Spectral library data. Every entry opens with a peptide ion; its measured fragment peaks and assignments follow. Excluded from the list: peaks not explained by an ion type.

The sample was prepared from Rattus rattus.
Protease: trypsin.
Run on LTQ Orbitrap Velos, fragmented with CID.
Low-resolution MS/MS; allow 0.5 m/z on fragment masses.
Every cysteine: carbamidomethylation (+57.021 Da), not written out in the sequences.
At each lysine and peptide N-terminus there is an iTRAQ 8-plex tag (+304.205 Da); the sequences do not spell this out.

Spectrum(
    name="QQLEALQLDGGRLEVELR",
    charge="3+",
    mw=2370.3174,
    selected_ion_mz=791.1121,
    x=[271.32, 288.31, 433.35, 434.38, 514.97, 561.35, 572.53, 645.52, 646.47, 674.61, 675.52, 741.45, 742.55, 758.56, 759.63, 803.55, 804.54, 849.75, 856.61, 874.56, 875.58, 906.35, 928.80, 970.00, 978.11, 987.68, 988.66, 1011.63, 1028.69, 1029.66, 1042.82, 1099.38, 1115.85, 1116.73, 1126.67, 1127.69, 1228.80, 1343.74, 1344.70],
    rel=[57, 577, 214, 25, 734, 128, 38, 40, 46, 98, 34, 333, 126, 141, 47, 157, 64, 120, 38, 183, 69, 225, 312, 212, 64, 126, 51, 81, 337, 112, 1000, 75, 171, 60, 103, 27, 58, 318, 171],
    label=["y(2)-NH3", "y(2)", "b(1)", "b(1) iso1", "y(9)(2+)", "b(2)", "y(10)(2+)", "y(5)", "a(3)", "b(3)", "b(3) iso1", "y(6)-NH3", "y(6)-NH3 iso1", "y(6)", "y(6) iso1", "b(4)", "b(4) iso1", "y(15)(2+)", "b(5)-H2O", "b(5)", "b(5) iso1", "y(16)(2+)", "b(14)(2+)", "y(17)(2+)", "b(15)(2+)", "b(6)", "b(6) iso1", "y(9)-NH3", "y(9)", "y(9) iso1", "b(16)(2+)", "b(17)(2+)", "b(7)", "b(7) iso1", "y(10)-NH3", "y(10)-NH3 iso1", "b(8)", "b(9)", "b(9) iso1"]
)
ID confidence: 0.99